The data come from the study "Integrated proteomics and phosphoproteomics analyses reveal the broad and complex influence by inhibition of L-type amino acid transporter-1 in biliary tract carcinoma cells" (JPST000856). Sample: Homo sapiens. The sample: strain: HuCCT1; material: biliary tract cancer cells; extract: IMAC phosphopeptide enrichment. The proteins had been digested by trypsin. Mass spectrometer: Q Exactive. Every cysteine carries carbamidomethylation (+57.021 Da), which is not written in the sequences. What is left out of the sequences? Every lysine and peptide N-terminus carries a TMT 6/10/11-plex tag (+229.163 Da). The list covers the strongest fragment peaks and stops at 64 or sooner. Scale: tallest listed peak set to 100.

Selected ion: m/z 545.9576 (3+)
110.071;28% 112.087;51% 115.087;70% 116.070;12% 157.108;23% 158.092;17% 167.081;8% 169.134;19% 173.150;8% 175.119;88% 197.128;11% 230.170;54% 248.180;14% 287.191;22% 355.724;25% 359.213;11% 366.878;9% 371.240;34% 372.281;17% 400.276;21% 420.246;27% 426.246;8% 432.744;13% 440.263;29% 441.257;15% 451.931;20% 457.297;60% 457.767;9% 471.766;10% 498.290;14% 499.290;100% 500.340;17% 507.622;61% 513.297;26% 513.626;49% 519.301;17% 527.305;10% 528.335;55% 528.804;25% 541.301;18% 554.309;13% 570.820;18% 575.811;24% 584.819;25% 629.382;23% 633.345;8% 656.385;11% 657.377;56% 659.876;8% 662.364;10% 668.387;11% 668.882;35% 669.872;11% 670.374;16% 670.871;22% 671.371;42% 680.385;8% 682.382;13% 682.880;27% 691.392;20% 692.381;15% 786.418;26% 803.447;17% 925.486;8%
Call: GLGAEERRS(ph)PVR - confident, 99%
Mods: phosphorylation on S9; Chemical formula: C62[13C]4H116N22[15N]O23P; Calculated mass: 1634.8457 Da; Share of listed intensity explained: 43%; Backbone bonds with an ion: 9 of 11; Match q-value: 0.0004; Protein's organism: Homo sapiens
Explained peaks: y_1 = 175.119, b_3 = 457.297, b_5 = 657.377, b_4 = 528.335, cleaved tag = 230.170, imm. R-NH3 = 112.087, y_3 = 371.240, y_4-H3PO4 = 440.263, precursor-H3PO4³⁺ = 513.297, b_6 = 786.418, a_5 = 629.382, y_1-H2O = 157.108, b_1 = 287.191, b_2 = 400.276, b_8-NH3²⁺ = 541.301, a_2 = 372.281, a_4 = 500.340, y_1-NH3 = 158.092, y_7-H3PO4²⁺ = 441.257, b_11-H3PO4²⁺ = 682.382, b_7²⁺ = 471.766, b_7-NH3 = 925.486